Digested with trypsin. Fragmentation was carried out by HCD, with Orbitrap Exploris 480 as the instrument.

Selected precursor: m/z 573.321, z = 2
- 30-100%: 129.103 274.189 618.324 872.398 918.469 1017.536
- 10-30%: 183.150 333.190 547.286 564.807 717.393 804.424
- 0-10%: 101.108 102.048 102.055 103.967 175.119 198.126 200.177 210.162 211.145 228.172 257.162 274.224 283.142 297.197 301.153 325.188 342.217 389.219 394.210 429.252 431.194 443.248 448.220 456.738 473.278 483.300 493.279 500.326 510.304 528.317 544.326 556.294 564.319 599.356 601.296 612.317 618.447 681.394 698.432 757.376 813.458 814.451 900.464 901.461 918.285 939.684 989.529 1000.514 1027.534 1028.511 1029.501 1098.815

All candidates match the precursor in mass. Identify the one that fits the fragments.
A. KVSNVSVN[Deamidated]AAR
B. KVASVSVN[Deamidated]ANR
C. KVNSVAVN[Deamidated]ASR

C.

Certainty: confident, 99%
Annotated peaks: 175.12 y1; 333.19 y3; 448.22 y4; 547.29 y5; 618.32 y6; 717.39 y7; 804.42 y8; 918.47 y9; 1017.54 y10; 228.17 b2; 342.22 b3; 429.25 b4; 528.32 b5; 599.36 b6; 698.43 b7; 813.46 b8; 431.19 y4-NH3; 601.30 y6-NH3; 301.15 y6-NH3²⁺; 900.46 y9-H2O; 1000.51 y10-NH3; 210.16 b2-H2O; 211.15 b2-NH3; 325.19 b3-NH3; 510.30 b5-H2O; 681.39 b7-NH3; 101.11 a1; 200.18 a2; 500.33 a5; 564.32 p-H2O²⁺; 564.81 p-NH3²⁺